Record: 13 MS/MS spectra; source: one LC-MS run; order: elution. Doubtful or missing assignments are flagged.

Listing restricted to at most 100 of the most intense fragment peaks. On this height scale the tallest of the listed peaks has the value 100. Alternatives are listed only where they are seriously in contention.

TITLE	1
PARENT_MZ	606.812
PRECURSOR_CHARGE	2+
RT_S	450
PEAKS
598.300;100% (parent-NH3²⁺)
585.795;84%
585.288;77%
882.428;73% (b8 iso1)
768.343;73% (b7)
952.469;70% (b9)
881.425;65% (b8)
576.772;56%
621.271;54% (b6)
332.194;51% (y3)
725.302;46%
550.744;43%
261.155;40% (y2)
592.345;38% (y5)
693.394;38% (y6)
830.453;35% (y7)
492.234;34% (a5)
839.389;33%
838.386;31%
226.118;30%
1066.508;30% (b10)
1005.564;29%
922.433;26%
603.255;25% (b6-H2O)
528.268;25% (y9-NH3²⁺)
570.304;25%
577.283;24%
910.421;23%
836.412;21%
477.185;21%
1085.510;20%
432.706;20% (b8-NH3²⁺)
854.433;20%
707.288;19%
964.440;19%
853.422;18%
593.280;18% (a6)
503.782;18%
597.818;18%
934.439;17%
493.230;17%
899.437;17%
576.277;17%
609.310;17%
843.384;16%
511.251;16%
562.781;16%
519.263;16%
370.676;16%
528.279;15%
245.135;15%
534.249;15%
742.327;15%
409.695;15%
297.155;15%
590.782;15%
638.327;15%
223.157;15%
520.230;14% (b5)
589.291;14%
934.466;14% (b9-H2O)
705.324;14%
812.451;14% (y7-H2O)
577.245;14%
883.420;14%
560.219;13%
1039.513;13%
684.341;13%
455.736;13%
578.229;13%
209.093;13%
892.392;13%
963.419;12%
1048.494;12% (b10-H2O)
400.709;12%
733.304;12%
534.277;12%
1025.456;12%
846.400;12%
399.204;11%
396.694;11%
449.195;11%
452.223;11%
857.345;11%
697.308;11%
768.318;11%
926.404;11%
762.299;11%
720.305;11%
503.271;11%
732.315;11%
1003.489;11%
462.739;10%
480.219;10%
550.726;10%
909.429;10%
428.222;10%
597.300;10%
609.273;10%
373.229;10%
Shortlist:
#1 S(-18.01)AQNHTFIANK, 0.85
Mods: dehydration on S1

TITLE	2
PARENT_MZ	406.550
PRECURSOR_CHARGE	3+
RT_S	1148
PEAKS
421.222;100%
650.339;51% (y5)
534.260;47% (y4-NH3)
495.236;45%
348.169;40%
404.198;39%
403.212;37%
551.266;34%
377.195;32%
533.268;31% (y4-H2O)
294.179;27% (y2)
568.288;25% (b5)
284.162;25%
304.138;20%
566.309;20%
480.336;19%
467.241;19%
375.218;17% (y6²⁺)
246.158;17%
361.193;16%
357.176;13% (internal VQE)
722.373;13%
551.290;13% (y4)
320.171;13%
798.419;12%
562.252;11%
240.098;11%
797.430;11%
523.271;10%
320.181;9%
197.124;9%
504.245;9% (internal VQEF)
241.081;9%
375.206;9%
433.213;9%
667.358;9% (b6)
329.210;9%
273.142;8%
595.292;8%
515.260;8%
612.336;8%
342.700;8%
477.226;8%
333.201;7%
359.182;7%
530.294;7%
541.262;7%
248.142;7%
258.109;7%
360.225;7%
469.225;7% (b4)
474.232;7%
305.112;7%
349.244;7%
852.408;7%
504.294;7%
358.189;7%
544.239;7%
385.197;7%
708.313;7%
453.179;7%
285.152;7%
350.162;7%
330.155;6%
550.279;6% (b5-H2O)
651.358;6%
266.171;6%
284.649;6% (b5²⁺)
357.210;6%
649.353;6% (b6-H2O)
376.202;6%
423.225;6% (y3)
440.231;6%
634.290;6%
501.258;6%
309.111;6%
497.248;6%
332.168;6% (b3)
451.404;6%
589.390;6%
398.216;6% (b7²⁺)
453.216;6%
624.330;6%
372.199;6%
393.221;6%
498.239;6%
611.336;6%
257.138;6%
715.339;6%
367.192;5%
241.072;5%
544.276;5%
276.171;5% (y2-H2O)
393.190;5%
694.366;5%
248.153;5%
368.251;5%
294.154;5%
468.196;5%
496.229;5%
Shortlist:
#1 MVTHVVQEFK, 0.75

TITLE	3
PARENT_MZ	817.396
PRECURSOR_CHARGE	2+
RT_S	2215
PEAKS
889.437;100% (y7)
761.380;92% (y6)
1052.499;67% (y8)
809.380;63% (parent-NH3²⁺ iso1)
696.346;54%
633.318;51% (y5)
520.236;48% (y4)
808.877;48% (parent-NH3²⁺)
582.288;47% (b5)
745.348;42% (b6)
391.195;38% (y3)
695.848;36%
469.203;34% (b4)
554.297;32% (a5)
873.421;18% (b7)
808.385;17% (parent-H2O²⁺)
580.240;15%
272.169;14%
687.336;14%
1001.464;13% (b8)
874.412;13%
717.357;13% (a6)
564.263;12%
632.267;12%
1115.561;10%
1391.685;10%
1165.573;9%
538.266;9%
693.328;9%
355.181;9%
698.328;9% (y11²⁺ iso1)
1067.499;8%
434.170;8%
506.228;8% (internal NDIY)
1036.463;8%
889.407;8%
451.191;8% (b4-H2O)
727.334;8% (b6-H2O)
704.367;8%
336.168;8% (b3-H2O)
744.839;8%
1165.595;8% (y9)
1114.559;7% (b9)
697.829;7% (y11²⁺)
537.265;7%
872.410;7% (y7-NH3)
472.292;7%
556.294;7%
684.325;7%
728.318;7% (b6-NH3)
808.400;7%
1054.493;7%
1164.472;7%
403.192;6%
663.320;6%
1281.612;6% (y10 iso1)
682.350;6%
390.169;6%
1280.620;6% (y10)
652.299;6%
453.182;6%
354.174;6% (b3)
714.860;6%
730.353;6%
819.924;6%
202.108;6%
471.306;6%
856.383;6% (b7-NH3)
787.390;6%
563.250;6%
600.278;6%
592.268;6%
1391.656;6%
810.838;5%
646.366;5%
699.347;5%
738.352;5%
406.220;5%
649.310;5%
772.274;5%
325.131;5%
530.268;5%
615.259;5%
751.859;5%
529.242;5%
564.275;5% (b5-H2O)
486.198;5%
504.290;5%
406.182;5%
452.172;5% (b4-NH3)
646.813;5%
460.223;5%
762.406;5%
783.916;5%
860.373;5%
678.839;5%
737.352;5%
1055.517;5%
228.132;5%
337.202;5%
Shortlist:
#1 (-18.01)-EKNDIYQQLESER, 0.35
#2 (-18.01)-EKNDLYQQLESER, 0.35

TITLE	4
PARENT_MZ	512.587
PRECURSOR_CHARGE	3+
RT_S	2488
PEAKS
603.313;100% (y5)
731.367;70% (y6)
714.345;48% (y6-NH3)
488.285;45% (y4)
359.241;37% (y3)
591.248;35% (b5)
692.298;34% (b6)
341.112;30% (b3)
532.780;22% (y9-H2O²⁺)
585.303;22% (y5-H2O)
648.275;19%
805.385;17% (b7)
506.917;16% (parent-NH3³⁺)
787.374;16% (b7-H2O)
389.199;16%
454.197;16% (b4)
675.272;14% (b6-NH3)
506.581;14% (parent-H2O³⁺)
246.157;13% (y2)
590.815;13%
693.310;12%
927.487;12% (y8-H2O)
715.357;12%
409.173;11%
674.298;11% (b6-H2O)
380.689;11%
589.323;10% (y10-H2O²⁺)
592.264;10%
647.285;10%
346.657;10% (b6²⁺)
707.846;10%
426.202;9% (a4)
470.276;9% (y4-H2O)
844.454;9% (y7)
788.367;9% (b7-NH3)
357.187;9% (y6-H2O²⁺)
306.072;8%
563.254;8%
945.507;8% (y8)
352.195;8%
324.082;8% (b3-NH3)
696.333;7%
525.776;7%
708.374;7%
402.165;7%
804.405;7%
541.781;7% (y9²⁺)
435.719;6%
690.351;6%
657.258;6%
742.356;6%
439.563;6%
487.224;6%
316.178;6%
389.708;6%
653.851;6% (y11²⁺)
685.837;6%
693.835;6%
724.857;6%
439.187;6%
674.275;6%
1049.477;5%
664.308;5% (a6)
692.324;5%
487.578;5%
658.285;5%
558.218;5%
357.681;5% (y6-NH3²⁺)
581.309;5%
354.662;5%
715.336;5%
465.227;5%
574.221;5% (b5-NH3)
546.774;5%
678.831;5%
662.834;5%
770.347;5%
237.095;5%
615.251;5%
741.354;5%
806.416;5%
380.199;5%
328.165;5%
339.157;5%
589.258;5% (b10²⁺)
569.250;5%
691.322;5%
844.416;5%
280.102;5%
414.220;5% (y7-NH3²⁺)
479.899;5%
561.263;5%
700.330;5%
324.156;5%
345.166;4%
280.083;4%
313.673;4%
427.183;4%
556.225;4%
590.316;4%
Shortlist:
#1 DNQ(-17.03)IHTLQDEIAR, 0.45
#2 DN(-17.03)QIHTLQDEIAR, 0.30

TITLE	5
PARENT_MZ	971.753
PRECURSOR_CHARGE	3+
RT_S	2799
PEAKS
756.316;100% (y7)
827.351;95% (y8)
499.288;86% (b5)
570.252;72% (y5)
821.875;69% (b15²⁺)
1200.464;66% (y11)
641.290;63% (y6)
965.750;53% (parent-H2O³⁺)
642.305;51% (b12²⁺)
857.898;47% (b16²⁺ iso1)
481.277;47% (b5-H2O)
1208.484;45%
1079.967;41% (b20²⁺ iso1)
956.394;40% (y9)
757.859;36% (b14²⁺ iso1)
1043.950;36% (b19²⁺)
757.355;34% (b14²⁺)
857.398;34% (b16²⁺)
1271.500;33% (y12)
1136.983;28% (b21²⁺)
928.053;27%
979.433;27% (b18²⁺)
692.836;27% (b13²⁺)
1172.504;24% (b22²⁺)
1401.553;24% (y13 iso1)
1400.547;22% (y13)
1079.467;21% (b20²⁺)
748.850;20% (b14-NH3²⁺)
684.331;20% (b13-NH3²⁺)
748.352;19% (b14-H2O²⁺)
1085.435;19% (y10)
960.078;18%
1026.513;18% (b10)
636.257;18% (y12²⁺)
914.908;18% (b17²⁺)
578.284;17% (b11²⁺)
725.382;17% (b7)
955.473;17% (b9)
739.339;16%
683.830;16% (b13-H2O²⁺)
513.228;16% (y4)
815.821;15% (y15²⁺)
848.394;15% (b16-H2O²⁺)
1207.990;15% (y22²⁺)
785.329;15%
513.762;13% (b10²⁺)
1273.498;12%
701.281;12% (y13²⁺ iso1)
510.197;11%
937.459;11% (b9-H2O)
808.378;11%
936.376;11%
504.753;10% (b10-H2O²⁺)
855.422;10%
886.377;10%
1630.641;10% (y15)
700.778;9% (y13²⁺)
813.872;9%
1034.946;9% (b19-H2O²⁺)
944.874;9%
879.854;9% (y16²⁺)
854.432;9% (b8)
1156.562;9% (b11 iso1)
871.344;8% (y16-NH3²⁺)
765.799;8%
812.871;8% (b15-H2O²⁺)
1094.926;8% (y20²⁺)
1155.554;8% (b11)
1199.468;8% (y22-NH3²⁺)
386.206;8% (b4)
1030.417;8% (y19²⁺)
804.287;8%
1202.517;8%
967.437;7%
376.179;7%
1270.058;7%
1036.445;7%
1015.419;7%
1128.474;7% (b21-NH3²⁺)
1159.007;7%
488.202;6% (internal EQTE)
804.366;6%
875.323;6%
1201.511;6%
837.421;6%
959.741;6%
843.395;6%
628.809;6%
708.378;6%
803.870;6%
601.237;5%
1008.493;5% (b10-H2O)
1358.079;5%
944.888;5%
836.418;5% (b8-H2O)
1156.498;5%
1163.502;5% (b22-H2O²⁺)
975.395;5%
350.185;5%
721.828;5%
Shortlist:
#1 EAGKIPEETAEQTEEADEEADAGHEDL, 0.99
Mods: none

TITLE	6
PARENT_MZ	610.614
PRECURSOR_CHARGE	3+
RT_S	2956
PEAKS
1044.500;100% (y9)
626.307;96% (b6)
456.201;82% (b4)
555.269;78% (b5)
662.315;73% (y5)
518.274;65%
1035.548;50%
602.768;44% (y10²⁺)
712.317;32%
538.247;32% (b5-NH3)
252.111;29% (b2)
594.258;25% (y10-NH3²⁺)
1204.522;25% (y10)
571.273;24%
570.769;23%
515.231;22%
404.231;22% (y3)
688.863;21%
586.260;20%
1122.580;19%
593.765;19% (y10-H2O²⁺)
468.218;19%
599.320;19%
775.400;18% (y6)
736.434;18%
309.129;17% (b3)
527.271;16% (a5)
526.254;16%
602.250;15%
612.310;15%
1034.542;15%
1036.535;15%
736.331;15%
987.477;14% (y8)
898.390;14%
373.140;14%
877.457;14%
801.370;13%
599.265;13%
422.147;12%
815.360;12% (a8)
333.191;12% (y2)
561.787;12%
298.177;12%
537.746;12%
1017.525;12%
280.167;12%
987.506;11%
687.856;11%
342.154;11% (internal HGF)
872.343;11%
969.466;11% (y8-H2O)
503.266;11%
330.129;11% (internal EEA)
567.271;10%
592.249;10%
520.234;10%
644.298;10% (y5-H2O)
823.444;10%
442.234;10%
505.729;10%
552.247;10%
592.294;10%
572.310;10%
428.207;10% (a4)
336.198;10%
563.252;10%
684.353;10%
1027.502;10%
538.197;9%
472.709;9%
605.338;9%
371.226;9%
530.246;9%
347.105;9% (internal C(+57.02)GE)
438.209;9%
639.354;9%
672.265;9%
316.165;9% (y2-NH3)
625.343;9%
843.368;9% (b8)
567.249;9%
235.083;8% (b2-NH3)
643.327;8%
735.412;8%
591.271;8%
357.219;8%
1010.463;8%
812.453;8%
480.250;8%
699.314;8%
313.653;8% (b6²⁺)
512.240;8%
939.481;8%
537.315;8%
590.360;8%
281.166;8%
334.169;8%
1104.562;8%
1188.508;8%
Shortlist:
#1 NHGFVAC(+57.02)GET(-18.01)IEEAWK, 0.60
#2 NHGFVAC(+57.02)GE(-18.01)TIEEAWK, 0.30

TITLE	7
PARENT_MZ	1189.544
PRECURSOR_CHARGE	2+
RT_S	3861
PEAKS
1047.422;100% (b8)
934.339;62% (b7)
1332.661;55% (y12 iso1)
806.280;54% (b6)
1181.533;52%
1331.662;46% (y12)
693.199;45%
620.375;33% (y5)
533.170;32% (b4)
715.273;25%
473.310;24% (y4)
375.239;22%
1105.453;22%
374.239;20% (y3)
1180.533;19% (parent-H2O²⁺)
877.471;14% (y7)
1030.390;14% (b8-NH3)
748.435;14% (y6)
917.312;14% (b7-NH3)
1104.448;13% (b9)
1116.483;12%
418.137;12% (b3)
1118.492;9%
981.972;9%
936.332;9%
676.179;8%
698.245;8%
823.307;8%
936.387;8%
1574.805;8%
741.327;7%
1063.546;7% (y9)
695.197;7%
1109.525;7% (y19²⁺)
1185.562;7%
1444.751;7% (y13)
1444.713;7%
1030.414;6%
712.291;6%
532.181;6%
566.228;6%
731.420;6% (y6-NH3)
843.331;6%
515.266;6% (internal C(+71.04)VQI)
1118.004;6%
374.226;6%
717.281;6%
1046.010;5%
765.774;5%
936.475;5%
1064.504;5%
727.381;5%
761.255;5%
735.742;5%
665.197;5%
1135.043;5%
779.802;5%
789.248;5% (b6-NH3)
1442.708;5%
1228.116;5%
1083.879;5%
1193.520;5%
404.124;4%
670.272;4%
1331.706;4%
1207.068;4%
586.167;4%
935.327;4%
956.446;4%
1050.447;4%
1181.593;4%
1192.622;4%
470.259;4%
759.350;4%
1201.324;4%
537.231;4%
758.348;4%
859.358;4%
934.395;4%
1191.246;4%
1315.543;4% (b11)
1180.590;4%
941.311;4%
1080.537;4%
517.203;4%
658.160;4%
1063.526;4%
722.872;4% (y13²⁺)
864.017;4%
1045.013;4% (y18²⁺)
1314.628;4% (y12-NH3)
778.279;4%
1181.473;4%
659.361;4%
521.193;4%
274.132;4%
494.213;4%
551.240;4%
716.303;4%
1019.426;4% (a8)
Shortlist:
#1 C(+57.02)EQDC(+71.04)VQIGPNGEEQFVNIK, 0.75

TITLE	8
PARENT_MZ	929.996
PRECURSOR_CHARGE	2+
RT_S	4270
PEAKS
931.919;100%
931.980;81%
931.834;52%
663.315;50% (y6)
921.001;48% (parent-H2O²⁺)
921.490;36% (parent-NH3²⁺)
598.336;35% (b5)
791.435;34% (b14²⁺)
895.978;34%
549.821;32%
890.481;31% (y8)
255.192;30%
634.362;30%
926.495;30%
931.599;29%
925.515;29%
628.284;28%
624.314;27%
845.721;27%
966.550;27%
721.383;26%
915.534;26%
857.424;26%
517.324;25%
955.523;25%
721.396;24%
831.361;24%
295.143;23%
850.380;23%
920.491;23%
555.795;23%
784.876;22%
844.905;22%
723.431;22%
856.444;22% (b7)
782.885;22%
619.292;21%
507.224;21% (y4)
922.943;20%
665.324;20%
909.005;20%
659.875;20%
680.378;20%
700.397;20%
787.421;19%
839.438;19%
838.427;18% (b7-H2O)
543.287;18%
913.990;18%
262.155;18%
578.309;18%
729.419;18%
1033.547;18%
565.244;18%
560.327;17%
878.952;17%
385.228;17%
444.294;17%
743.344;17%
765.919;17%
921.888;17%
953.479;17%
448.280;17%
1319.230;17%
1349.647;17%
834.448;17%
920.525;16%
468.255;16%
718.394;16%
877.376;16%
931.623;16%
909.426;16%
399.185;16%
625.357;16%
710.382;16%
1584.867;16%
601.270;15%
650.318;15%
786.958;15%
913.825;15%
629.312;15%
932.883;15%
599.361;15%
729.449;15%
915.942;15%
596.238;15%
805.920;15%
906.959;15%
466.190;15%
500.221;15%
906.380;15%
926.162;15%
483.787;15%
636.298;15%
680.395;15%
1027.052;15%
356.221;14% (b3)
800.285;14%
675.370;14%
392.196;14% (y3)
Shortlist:
#1 ILELEEELKVVGN(+0.98)NMK, 0.25

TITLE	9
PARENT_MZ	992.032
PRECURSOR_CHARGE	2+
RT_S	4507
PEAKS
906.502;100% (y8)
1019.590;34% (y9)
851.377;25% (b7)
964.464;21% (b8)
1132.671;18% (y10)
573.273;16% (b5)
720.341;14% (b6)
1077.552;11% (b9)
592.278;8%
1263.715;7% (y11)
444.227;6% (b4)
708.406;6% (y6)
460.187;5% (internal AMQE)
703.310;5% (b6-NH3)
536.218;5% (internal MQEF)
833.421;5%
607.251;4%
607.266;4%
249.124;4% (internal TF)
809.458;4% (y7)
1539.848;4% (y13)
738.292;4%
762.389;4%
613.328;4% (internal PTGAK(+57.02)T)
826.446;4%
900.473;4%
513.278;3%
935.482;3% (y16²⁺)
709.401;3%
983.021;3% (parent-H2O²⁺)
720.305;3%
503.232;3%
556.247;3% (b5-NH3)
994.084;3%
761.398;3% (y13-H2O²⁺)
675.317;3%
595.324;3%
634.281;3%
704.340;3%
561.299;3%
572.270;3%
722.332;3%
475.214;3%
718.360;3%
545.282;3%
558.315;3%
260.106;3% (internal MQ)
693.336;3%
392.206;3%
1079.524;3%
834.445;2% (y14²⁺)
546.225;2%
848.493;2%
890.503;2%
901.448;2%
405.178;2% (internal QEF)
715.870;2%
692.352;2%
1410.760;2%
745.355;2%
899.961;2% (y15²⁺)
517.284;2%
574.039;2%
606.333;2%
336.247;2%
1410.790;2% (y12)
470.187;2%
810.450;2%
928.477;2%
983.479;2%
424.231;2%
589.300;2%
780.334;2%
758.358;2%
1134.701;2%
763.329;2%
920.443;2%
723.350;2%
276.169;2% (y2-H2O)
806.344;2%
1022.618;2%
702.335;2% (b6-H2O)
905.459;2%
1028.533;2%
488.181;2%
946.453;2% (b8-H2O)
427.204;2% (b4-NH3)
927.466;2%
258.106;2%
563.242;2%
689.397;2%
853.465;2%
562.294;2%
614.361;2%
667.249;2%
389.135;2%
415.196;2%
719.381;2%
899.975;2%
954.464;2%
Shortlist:
#1 LAMQEFMLLPTGAK(+57.02)TFK, 0.70

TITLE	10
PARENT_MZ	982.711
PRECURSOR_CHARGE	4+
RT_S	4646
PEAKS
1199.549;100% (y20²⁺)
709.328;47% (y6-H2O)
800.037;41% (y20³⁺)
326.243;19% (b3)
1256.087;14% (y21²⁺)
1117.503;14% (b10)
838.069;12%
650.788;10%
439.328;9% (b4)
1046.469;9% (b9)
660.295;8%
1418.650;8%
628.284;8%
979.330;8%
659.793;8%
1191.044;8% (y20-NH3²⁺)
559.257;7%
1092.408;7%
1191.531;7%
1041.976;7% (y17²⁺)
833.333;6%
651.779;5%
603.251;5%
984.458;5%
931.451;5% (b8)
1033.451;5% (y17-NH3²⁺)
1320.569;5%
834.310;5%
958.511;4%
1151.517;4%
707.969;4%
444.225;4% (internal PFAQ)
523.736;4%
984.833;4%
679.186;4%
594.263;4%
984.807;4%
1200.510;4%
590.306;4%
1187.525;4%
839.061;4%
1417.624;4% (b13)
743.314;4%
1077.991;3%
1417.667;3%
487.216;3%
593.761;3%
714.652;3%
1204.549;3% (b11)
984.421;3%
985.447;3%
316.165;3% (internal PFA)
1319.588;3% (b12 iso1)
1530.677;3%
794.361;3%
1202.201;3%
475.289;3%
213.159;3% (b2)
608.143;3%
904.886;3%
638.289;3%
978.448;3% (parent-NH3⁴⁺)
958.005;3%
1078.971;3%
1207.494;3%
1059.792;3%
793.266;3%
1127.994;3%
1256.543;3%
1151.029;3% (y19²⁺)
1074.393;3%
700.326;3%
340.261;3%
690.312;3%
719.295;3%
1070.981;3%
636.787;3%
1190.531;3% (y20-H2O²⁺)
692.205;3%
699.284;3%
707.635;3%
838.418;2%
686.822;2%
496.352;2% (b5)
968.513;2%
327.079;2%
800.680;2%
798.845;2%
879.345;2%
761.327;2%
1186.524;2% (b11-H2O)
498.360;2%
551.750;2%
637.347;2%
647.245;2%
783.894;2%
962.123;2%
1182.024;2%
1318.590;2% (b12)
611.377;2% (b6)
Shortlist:
#1 LVILGDC(+57.02)C(+57.02)DASNVIPFAQNC(+57.02)DVLVHEC(+57.02)THDNTLQ, 0.90
Mods: carbamidomethylation on C7, carbamidomethylation on C8, carbamidomethylation on C20 and carbamidomethylation on C27

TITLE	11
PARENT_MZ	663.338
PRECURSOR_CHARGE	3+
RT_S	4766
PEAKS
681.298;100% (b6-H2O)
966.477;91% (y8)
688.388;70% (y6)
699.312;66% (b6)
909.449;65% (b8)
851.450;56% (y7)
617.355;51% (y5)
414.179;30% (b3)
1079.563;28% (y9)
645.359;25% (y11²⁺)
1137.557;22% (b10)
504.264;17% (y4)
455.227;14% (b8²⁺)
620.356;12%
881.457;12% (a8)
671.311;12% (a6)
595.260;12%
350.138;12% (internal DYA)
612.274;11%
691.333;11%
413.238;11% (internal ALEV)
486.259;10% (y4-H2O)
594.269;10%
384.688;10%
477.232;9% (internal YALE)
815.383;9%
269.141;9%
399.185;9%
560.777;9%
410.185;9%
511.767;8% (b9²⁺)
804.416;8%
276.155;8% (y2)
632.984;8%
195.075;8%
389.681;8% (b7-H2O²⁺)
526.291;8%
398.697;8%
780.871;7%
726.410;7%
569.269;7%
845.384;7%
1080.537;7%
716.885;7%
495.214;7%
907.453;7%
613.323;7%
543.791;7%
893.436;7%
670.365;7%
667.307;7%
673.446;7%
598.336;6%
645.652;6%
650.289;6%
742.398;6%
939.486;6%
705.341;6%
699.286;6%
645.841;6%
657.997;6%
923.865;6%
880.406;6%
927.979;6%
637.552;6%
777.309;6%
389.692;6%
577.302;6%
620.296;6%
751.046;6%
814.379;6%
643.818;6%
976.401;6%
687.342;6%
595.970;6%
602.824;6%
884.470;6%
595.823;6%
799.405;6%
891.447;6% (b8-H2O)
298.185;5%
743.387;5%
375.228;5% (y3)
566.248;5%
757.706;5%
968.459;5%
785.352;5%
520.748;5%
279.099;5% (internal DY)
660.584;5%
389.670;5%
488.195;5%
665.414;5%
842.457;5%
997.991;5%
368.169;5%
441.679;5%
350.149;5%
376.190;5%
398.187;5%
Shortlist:
#1 EHFP(+15.99)ATPLLDYALEVEK, 0.70

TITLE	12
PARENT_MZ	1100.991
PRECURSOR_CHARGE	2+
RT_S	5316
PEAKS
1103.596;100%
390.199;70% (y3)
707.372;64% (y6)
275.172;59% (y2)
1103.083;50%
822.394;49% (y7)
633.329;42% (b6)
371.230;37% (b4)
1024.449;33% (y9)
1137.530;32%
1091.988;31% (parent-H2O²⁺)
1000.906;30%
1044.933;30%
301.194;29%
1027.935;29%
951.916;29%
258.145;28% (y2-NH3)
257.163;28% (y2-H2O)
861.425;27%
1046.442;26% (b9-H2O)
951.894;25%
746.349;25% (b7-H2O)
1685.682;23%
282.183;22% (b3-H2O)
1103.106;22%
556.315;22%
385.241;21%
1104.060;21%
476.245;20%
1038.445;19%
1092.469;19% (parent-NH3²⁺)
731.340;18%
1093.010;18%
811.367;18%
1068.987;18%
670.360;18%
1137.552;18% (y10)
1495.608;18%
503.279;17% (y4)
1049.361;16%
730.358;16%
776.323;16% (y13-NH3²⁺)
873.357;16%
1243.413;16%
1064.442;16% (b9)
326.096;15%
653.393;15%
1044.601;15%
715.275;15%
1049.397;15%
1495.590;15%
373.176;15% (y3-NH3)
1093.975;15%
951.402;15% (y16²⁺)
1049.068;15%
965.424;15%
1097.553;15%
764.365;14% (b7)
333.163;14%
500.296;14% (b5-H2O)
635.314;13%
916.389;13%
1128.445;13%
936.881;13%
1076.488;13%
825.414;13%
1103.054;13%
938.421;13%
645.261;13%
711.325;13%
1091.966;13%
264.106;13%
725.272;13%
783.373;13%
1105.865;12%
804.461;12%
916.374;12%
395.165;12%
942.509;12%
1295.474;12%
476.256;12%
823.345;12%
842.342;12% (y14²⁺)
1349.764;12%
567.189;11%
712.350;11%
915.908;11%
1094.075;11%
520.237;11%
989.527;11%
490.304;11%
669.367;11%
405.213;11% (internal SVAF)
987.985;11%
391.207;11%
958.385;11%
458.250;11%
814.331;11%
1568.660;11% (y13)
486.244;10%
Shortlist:
#1 LSVAFDMYDISDDGFIDQK plus a sodium ion in place of a proton (+21.982 Da), site not determined, 0.90

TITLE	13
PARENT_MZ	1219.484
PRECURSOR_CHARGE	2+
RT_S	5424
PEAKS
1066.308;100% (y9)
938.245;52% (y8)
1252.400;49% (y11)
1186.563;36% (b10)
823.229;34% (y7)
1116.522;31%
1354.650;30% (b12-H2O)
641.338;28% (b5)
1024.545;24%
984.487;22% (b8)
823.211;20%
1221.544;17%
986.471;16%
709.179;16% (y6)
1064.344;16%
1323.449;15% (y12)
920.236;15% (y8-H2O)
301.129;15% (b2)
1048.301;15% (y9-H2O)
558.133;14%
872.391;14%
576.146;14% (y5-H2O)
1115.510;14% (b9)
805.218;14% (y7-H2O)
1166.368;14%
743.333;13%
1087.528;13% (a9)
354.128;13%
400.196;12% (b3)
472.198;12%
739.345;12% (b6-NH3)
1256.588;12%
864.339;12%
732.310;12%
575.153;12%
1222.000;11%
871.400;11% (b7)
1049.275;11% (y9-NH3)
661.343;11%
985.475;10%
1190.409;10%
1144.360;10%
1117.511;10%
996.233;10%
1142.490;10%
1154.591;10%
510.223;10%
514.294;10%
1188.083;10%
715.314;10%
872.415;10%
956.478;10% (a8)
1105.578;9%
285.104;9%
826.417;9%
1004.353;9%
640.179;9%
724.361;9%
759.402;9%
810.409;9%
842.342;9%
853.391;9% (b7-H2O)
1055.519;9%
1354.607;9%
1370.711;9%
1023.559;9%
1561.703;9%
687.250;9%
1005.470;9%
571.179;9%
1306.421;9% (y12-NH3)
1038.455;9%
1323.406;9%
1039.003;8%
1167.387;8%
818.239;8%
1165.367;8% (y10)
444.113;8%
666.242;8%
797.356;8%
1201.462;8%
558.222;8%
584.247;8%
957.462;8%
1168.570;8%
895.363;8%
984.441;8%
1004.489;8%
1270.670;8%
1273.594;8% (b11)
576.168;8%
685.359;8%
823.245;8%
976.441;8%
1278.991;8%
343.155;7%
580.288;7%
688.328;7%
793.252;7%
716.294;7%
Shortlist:
#1 WNVLQDDLMASVQDNS(+27.99)DDDDD, 0.85
Mods: formylation on S16

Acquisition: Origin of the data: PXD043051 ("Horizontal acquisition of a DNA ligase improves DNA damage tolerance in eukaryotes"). The sample comes from Adineta vaga. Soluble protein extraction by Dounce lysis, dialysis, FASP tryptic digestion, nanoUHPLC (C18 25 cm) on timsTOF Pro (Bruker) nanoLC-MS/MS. Experimental condition: material: whole animal soluble protein extract. enzyme=trypsin. Instrument | timsTOF Pro.